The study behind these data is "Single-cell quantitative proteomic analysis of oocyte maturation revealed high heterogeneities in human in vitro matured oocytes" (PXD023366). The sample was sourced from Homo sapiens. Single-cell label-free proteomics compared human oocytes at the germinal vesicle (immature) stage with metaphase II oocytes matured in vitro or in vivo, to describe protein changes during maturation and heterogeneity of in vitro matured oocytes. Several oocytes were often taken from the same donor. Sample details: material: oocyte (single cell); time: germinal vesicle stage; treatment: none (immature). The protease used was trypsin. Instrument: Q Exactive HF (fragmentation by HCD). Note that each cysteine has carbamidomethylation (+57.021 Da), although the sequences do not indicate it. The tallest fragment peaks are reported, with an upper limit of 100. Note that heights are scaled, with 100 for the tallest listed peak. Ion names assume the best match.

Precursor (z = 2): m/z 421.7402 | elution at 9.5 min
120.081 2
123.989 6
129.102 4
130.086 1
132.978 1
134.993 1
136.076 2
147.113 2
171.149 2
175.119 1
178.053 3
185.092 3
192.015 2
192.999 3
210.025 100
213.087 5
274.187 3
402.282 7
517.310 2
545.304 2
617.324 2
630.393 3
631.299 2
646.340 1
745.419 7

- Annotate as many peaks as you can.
  * 147.113 = y1 +K
* 402.282 = y3 +VR
* 517.310 = y4 +D
* 630.393 = y5 +L
* 745.419 = y6 +D
* 213.087 = b2 +PD
* 129.102 = y1-H2O
* 130.086 = y1-NH3
* 185.092 = a2

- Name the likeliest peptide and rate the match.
  #1 PDLDVRK - 99%